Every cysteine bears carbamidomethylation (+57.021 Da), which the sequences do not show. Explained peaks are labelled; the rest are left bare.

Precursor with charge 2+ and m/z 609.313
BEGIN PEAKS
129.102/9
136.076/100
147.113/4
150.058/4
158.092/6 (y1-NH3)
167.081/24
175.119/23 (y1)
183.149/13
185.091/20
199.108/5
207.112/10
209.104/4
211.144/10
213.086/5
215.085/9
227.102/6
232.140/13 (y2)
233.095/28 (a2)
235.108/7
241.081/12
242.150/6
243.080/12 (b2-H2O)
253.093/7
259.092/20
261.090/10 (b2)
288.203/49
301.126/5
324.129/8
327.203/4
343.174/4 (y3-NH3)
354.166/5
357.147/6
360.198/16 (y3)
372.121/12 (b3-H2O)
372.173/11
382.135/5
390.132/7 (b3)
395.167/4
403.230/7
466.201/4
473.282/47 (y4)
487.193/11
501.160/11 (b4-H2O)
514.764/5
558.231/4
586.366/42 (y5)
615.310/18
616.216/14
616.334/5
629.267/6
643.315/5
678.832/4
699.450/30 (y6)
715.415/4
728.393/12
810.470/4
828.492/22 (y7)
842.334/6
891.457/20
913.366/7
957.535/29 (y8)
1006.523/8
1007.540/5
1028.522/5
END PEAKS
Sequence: EMEELILQGR
ID confidence: near certain
PTMs: none
Formula: C51H88N14O18S
Intensity explained: 37%
Bond coverage: 8 of 9
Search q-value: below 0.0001
Protein: Pseudouridine synthase (Rmet_2034, Q1LLR3)
Location: 251-260
Observed mass: 1216.611 Da
Another precursor seems to contribute: YAHDEPEAYAAGEHYLPDDLR/4 at m/z 608.78, with 235.108 (b2); 288.203 (y2); 403.230 (y3); 487.193 (b4); 615.310 (y5); 728.393 (y6); 842.334 (b7); 891.457 (y7); 913.366 (b8)

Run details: The sample is from Cupriavidus metallidurans CH34. Conditions of this sample: medium: Tris-buffered mineral salt medium with sodium gluconate. Digest: trypsin. The measurements used Orbitrap Exploris 480 as the mass spectrometer and HCD for fragmentation.